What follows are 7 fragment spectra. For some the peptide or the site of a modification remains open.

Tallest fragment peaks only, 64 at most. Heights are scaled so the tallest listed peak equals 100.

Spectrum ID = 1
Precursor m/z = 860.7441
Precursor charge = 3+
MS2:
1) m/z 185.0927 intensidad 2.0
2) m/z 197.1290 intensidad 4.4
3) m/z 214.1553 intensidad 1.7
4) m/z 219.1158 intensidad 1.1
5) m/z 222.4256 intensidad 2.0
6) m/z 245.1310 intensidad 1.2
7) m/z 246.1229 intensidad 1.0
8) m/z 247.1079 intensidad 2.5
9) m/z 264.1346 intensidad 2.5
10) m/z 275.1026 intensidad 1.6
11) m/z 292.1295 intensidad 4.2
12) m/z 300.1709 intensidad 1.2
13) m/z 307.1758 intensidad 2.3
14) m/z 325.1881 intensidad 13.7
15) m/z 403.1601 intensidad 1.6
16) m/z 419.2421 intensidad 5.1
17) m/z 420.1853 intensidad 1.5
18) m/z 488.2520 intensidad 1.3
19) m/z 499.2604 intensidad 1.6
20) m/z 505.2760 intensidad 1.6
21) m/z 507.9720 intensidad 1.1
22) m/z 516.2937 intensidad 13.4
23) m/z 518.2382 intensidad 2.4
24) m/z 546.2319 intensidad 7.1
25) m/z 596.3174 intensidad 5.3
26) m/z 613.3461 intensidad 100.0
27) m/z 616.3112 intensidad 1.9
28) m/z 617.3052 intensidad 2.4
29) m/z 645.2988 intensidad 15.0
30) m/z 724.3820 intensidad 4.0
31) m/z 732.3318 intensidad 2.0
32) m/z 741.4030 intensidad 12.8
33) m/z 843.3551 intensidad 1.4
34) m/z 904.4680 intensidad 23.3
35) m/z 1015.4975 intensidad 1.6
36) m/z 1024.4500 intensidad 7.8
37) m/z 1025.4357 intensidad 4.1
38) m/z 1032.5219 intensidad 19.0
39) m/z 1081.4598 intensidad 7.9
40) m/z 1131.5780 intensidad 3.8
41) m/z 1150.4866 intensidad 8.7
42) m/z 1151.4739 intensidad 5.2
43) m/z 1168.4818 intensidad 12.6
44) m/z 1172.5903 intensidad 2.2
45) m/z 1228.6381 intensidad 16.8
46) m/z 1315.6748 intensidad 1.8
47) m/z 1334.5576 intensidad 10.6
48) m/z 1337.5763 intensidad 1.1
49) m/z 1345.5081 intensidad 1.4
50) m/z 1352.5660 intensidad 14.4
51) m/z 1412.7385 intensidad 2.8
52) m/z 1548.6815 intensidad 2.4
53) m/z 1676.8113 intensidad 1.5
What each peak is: 419.2421: y3 | 516.2937: y4 | 613.3461: y5 | 307.1758: y5^2 | 741.4030: y6 | 904.4680: y7 | 1032.5219: y8 | 1131.5780: y9 | 1228.6381: y10 | 1315.6748: y11 | 1412.7385: y12 | 546.2319: b5 | 645.2988: b6 | 732.3318: b7 | 1024.4500: b9 | 1081.4598: b10 | 1168.4818: b11 | 1352.5660: b13 | 1548.6815: b15 | 499.2604: y4-NH3 | 596.3174: y5-NH3 | 724.3820: y6-NH3 | 1015.4975: y8-NH3 | 843.3551: b8-H2O | 1150.4866: b11-H2O | 1334.5576: b13-H2O | 518.2382: a5 | 617.3052: a6 | 185.0927: int(SP) | 197.1290: int(PV) | 264.1346: int(QY-CO) | 292.1295: int(QY) | 325.1881: int(PVQ) | 420.1853: int(QYQ) | 488.2520: int(PVQY) | 616.3112: int(PVQYQ)
Proposed sequence: ASSYHVSEYGSPSPVQYQPPPFR (very high, 99%)
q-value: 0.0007
From protein: Velvet domain-containing protein (BJF96_g8878, A0AA45AHQ6)
Observed mass: 2579.210 Da
Residues the ladder does not order: A1-H5, E8-Y9, P21-R23

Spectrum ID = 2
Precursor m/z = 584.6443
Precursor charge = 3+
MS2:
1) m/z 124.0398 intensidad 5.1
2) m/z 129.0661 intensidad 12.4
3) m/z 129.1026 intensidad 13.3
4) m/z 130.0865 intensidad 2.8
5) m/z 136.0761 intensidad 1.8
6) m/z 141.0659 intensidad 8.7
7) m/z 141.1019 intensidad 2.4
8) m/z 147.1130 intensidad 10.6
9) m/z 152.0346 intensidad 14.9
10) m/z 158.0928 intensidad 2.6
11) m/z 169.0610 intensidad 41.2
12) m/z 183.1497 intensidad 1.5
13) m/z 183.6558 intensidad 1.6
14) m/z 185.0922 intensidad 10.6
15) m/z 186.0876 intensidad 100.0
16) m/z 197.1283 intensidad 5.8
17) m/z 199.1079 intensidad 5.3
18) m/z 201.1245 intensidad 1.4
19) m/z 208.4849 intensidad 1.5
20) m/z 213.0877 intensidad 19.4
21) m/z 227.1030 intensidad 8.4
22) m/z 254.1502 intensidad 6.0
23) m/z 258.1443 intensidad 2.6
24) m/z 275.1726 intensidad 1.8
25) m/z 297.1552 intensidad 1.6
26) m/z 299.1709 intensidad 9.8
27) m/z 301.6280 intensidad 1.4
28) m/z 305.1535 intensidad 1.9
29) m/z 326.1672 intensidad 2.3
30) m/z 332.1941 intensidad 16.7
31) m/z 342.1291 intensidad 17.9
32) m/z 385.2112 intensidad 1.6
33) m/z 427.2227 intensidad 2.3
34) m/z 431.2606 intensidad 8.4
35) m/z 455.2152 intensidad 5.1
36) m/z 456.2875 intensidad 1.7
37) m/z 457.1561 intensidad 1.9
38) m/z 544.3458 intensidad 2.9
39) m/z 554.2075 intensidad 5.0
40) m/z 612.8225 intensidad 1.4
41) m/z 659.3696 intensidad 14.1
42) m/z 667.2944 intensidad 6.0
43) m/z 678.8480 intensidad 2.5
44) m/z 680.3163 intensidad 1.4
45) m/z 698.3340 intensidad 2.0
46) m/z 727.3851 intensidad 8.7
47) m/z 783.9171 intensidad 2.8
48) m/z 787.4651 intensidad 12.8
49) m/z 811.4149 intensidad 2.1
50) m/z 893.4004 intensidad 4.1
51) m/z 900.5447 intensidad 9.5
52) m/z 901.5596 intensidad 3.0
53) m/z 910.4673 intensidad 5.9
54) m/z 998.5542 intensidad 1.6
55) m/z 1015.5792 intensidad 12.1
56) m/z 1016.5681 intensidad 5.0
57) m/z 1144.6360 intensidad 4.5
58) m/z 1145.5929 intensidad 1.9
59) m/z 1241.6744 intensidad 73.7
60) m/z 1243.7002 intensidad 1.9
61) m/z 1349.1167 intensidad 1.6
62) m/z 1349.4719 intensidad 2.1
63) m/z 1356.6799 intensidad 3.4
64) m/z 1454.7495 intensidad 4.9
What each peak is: 147.1130: y1 | 275.1726: y2 | 332.1941: y3 | 431.2606: y4 | 544.3458: y5 | 659.3696: y6 | 787.4651: y7 | 900.5447: y8 | 1015.5792: y9 | 1144.6360: y10 | 1241.6744: y11 | 1356.6799: y12 | 678.8480: y12^2 | 727.3851: y13^2 | 783.9171: y14^2 | 186.0876: b2 | 299.1709: b3 | 129.1026: y1-H2O | 130.0865: y1-NH3 | 258.1443: y2-NH3 | 998.5542: y9-NH3 | 612.8225: y11-NH3^2 | 169.0610: b2-NH3 | 158.0928: a2 | 185.0922: int(PD-CO) | 199.1079: int(PE-CO) | 213.0877: int(PD) | 227.1030: int(PE) | 342.1291: int(DPE) | 385.2112: int(DIVG) | 455.2152: int(PEDI) | 457.1561: int(DPED) | 554.2075: int(PDPED) | 667.2944: int(PDPEDI) | 698.3340: int(PEDIKD)
Proposed sequence: GQLPDPEDIKDIVGQK (very high, 99%)
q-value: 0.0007
From protein: Elongation factor 2 (BJF96_g2398, A0A2J8CTE7)
Observed mass: 1750.911 Da
Residues the ladder does not order: G1-Q2

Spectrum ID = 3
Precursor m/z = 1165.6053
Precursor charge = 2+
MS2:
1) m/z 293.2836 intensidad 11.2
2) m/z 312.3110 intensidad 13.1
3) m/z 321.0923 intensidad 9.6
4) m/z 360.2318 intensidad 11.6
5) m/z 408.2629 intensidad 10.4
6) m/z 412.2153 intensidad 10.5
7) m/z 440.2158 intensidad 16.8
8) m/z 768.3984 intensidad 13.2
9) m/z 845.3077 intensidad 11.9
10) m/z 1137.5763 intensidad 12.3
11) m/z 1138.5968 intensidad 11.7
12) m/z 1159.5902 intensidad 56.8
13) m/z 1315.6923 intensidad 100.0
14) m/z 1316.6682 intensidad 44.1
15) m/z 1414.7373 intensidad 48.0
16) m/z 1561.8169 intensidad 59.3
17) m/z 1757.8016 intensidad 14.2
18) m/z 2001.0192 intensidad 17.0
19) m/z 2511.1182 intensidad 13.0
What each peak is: 1159.5902: y11 | 1315.6923: y13 | 1414.7373: y14 | 1561.8169: y15 | 2001.0192: y19 | 768.3984: b7 | 440.2158: int(PDNL)
Proposed sequence: NLTPDNLFVGVGSDEAIDALLR with an M+1 precursor (low, 60%)
Observed mass: 2329.196 Da (M+1 peak)

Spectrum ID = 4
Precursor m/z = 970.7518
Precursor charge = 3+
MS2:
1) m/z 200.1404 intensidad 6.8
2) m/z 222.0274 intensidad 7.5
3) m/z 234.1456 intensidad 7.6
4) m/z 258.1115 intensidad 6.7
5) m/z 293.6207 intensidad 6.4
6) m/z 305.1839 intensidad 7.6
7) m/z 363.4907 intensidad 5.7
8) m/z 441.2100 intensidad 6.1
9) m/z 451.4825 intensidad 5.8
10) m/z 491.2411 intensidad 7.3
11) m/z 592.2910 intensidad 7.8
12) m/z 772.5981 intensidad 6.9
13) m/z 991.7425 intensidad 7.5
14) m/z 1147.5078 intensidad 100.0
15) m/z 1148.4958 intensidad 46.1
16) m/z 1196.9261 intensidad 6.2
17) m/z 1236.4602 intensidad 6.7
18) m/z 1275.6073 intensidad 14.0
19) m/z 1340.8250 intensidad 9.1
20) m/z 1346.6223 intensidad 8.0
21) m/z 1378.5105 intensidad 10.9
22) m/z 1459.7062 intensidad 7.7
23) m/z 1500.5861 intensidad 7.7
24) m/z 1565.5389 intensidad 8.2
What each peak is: 234.1456: y2 | 305.1839: y3 | 491.2411: y5 | 592.2910: y6 | 1147.5078: y11 | 1275.6073: y12 | 1346.6223: y13 | 1148.4958: y22^2 | 258.1115: b3 | 1236.4602: b12 | 200.1404: int(AK)
Proposed sequence: AAN[Deamidated]GGKDEEM[Oxidation]TDAAGEAKPDVDETGEASK (high, 90%)
From protein: Heat shock protein Hsp88 (BJF96_g2480, A0A2J8CB36)
Observed mass: 2909.234 Da
Residues the ladder does not order: A1-N3, G4-D7, E8-D12, A13-E16, P19-E23, G25-E26, S28-K29

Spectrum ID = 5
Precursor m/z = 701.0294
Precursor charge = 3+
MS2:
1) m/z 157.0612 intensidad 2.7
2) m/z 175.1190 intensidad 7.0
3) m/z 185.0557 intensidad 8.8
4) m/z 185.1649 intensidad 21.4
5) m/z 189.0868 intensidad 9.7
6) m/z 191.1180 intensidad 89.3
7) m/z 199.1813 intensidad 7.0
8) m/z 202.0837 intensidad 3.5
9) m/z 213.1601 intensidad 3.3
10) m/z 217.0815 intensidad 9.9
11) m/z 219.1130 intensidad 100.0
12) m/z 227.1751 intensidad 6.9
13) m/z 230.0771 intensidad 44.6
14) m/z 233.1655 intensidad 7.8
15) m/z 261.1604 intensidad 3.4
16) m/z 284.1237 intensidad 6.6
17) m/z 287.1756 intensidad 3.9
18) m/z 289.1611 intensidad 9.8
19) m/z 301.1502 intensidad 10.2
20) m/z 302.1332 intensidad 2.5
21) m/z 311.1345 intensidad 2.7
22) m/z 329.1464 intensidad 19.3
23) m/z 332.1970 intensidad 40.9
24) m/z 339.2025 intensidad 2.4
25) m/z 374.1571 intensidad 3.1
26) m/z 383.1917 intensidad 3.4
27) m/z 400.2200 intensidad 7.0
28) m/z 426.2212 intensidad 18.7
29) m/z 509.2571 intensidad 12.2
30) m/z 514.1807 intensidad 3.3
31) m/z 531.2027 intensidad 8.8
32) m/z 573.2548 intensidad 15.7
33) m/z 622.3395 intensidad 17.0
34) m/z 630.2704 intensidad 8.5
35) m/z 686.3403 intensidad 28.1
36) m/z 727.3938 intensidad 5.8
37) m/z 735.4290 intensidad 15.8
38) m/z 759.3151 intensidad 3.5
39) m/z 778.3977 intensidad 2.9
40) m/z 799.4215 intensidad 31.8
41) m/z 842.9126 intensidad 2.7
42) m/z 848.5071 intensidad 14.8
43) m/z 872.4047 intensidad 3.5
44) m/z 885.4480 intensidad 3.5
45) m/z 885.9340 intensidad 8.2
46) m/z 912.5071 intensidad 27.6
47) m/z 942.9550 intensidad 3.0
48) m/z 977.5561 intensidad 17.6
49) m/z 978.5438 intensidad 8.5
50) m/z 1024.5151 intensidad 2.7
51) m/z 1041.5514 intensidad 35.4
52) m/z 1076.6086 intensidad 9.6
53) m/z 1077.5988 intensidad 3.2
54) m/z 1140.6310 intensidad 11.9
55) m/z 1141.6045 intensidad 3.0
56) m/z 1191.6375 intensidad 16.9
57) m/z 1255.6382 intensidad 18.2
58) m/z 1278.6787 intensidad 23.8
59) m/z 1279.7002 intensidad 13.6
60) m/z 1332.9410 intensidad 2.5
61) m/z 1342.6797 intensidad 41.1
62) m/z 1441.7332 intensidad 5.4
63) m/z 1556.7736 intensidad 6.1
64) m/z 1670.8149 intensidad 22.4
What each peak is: 175.1190: y1 | 289.1611: y2 | 426.2212: y3 | 573.2548: y4 | 686.3403: y5 | 799.4215: y6 | 400.2200: y6^2 | 912.5071: y7 | 1041.5514: y8 | 1255.6382: y10 | 1342.6797: y11 | 778.3977: y13^2 | 1670.8149: y14 | 885.4480: y15^2 | 219.1130: b2 | 332.1970: b3 | 509.2571: y4-CH4SO | 622.3395: y5-CH4SO | 735.4290: y6-CH4SO | 848.5071: y7-CH4SO | 977.5561: y8-CH4SO | 1024.5151: y8-NH3 | 1278.6787: y11-CH4SO | 191.1180: a2 | 185.1649: int(LV-CO) | 199.1813: int(LL-CO) | 202.0837: int(N[Deamidated]N-CO) | 213.1601: int(LV) | 227.1751: int(LL) | 230.0771: int(N[Deamidated]N) | 233.1655: int(FL-CO) | 261.1604: int(FL) | 284.1237: int(VSD-H2O) | 301.1502: int(NVS) | 302.1332: int(VSD) | 329.1464: int(VN[Deamidated]N)
Proposed sequence: AFLVN[Deamidated]NVSDVELLLM[Oxidation]HNR (moderate, 75%) / AFLVNN[Deamidated]VSDVELLLM[Oxidation]HNR (very low, 25%)
Observed mass: 2100.066 Da

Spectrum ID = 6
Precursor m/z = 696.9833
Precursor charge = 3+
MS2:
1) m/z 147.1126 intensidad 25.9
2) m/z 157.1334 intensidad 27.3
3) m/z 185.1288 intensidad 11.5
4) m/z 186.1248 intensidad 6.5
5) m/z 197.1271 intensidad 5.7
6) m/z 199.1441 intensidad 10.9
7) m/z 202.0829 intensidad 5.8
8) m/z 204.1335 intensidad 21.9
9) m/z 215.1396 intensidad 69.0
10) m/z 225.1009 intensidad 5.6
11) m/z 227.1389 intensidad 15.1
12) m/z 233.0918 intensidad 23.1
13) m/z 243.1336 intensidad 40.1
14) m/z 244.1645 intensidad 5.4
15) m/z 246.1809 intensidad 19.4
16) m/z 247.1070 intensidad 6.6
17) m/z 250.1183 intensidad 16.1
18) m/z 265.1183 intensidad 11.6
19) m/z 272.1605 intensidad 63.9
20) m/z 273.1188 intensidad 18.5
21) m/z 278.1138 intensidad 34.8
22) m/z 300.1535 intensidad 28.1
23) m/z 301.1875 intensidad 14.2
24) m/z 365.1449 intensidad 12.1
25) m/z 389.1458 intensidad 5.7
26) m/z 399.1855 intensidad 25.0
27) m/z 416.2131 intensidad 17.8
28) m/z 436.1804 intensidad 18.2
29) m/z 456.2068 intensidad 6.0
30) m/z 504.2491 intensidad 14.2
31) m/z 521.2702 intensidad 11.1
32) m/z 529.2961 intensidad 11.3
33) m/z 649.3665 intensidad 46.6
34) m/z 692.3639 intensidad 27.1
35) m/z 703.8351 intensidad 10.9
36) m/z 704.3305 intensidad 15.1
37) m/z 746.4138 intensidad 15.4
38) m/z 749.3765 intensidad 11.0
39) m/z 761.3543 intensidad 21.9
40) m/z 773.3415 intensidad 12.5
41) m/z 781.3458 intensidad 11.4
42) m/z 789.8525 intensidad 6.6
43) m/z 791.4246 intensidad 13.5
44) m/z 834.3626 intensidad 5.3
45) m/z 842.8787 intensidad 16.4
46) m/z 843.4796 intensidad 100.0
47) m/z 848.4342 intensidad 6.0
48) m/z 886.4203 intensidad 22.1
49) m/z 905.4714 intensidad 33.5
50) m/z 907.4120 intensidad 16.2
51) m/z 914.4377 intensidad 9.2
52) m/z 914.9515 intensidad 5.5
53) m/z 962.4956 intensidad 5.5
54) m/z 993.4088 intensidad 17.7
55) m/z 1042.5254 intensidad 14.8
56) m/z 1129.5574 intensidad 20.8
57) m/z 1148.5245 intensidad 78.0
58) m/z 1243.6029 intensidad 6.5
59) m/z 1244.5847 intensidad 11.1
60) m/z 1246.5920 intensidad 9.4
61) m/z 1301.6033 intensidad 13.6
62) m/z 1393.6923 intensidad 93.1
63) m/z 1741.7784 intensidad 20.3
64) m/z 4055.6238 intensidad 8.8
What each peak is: 147.1126: y1 | 1129.5574: y11 | 1301.6033: y13
Proposed sequence: DDAVLSEGDGAFVDAVHAGDK with an M+1 precursor (very low, 35%) / ASVFEPNATANQHMSMPEK (very low, 5%)
Observed mass: 2087.928 Da (M+1 peak)

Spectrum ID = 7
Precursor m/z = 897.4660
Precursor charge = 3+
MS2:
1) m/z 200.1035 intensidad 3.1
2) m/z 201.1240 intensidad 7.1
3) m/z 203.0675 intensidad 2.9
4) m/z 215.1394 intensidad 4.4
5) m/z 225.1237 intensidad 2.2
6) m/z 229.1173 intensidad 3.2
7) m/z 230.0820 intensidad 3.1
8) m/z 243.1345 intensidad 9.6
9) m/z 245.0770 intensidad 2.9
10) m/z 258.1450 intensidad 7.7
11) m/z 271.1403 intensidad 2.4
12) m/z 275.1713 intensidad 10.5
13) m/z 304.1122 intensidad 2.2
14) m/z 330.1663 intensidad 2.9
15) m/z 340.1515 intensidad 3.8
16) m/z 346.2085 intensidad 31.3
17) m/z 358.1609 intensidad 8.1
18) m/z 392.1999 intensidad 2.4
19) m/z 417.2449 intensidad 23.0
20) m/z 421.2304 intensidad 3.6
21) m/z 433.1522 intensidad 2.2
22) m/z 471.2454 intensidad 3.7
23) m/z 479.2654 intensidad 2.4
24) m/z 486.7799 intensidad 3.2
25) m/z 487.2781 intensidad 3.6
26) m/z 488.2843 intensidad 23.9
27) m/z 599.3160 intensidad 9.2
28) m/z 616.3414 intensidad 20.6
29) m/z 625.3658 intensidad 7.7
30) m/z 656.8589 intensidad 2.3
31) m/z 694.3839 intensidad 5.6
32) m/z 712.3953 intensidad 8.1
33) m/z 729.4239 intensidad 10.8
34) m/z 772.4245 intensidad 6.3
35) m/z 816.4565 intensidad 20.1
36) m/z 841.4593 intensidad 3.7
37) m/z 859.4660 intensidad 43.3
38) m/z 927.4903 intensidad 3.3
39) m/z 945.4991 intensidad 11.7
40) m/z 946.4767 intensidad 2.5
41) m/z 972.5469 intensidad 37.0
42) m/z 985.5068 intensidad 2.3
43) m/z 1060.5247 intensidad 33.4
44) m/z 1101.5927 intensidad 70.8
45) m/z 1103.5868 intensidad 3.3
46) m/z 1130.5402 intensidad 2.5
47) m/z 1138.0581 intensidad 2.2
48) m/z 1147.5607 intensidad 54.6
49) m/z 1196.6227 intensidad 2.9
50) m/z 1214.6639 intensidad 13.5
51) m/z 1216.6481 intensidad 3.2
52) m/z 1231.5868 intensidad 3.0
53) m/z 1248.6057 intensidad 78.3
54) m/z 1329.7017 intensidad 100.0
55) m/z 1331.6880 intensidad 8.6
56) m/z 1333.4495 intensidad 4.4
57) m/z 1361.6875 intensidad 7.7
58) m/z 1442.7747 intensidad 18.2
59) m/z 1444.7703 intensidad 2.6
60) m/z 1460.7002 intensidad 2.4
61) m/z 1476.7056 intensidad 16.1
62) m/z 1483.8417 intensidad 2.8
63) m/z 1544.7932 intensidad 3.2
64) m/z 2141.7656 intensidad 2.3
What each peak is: 275.1713: y2 | 346.2085: y3 | 417.2449: y4 | 488.2843: y5 | 616.3414: y6 | 729.4239: y7 | 816.4565: y8 | 945.4991: y9 | 1060.5247: y10 | 1147.5607: y11 | 1248.6057: y12 | 1361.6875: y13 | 1476.7056: y14 | 625.3658: b6 | 712.3953: b7 | 859.4660: b8 | 972.5469: b9 | 486.7799: b9^2 | 1101.5927: b10 | 1329.7017: b12 | 1442.7747: b13 | 772.4245: b14^2 | 258.1450: y2-NH3 | 599.3160: y6-NH3 | 927.4903: y9-H2O | 1130.5402: y11-NH3 | 1231.5868: y12-NH3 | 694.3839: b7-H2O | 841.4593: b8-H2O | 421.2304: b8-H2O^2 | 200.1035: int(QA) | 201.1240: int(LS) | 203.0675: int(SD) | 215.1394: int(TL) | 225.1237: int(LE-H2O) | 229.1173: int(LD) | 243.1345: int(LE) | 245.0770: int(DE) | 271.1403: int(QAA) | 304.1122: int(TSD) | 330.1663: int(DIT) | 340.1515: int(ELD-H2O) | 358.1609: int(ELD) | 471.2454: int(LELD) | 487.2781: b9^2 M+1
Proposed sequence: [Carbamidomethyl]-KPAGTLSFLELDITSDESIQAAAQK (very low, 25%) / K[Carbamidomethyl]PAGTLSFLELDITSDESIQAAAQK (very low, 25%)
Observed mass: 2689.376 Da

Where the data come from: Derived from Verticillium dahliae JR2. Enzymatic digestion was performed using trypsin. Instrument: Q Exactive HF. The software merged each recognised isotope cluster into one peak at charge 1.